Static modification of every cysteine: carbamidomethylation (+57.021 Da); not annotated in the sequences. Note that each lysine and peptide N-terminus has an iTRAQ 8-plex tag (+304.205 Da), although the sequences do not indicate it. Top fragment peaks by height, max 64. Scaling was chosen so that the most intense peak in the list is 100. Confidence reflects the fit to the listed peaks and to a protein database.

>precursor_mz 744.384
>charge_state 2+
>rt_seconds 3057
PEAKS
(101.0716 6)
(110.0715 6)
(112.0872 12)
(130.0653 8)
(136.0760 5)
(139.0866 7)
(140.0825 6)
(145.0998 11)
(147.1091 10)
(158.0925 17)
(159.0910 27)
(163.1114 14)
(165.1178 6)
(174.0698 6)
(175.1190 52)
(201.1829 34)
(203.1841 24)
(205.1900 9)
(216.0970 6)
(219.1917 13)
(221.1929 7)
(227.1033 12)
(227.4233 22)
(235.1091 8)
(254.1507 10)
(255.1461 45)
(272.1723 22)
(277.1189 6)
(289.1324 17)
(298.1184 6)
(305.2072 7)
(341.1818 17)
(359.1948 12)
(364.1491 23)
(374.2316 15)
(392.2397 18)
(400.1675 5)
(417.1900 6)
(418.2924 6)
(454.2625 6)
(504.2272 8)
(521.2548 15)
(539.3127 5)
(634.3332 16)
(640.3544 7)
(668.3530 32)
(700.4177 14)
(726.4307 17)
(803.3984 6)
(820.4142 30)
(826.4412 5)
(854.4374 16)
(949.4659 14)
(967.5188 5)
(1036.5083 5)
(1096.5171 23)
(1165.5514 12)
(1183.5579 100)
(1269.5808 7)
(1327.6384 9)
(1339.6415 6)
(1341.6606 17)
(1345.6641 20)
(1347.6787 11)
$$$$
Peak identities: 175.12 = y1 +R; 521.25 = y4 +SQM; 634.33 = y5 +L; 820.41 = y6 +W; 949.47 = y7 +E; 1096.52 = y8 +F; 392.24 = b1 +S; 539.31 = b2 +F; 668.35 = b3 +E; 854.44 = b4 +W; 967.52 = b5 +L; 158.09 = y1-NH3; 289.13 = y2-NH3; 417.19 = y3-NH3; 504.23 = y4-NH3; 803.40 = y6-NH3; 640.35 = a3; 826.44 = a4; 101.07 = immonium Q; 112.09 = immonium R-NH3; 159.09 = immonium W
Rank 1: SFEWLSQMR
Chance of being right: 99%
Modified residues: only the fixed ones
Molecular formula: C60[13C]7H102N17[15N]O18S
Order not shown by the fragments: S6-M8

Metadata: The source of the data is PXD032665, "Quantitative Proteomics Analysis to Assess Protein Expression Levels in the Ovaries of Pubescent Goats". Species: Capra hircus. Sample details: strain: Anhui white goat; material: ovary; itraq mix: prepubertal and pubertal ovaries. Cleavage enzyme: trypsin. Acquisition instrument: Q Exactive HF.